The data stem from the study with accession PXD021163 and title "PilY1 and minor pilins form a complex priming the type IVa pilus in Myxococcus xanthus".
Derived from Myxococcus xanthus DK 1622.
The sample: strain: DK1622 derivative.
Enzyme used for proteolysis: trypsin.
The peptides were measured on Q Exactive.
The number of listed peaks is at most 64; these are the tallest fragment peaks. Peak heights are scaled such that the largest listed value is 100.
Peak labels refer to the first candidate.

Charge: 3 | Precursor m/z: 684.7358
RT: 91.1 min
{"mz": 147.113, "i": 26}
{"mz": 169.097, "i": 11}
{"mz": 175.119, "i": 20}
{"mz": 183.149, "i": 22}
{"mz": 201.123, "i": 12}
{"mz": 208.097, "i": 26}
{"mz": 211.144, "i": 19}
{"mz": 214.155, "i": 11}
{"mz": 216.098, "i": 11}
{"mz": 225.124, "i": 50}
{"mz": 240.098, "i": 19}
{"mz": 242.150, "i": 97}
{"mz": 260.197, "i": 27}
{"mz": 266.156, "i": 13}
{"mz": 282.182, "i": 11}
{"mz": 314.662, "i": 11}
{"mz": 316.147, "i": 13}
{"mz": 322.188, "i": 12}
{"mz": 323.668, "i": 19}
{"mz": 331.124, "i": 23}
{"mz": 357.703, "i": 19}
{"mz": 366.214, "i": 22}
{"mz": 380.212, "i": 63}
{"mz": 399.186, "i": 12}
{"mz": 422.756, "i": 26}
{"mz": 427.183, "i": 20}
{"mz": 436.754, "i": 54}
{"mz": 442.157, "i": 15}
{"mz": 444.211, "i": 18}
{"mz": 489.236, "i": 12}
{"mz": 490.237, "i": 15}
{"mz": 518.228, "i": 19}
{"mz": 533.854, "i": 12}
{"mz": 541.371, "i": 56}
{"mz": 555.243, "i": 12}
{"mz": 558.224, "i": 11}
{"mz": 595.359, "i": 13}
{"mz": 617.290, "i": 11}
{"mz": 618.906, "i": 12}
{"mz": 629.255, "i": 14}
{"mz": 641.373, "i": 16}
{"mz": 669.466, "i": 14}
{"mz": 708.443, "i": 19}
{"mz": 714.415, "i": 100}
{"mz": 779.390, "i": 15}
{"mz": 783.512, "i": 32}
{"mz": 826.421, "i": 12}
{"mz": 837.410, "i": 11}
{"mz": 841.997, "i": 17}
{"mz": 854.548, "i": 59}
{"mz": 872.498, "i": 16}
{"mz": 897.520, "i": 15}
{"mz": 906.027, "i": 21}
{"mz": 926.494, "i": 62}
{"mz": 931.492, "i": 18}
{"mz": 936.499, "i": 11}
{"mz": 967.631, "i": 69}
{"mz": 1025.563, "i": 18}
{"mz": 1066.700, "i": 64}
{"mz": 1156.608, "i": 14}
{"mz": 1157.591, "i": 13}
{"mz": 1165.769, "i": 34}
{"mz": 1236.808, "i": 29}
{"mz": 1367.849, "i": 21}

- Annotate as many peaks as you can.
  147.113: y1, 260.197: y2, 541.371: y5, 669.466: y6, 783.512: y7, 854.548: y8, 967.631: y9, 1066.700: y10, 533.854: y10(2+), 1165.769: y11, 1236.808: y12, 618.906: y12(2+), 1367.849: y13, 841.997: y16(2+), 906.027: y17(2+), 242.150: b2, 897.520: y17-17(2+), 225.124: b2-17, 555.243: b5-17, 214.155: a2, 169.097: internal PA, 216.098: internal QS, 282.182: internal PAI, 331.124: internal QSD, 444.211: internal QSDI

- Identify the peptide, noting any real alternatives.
  LQQSDIMAVVLANKPAIIK (firm)

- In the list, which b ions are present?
  b2.

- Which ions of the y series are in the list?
  y1, y2, y5, y6, y7, y8, y9, y10, y11, y12, y13, y16 and y17.

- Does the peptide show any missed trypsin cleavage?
  Zero missed sites.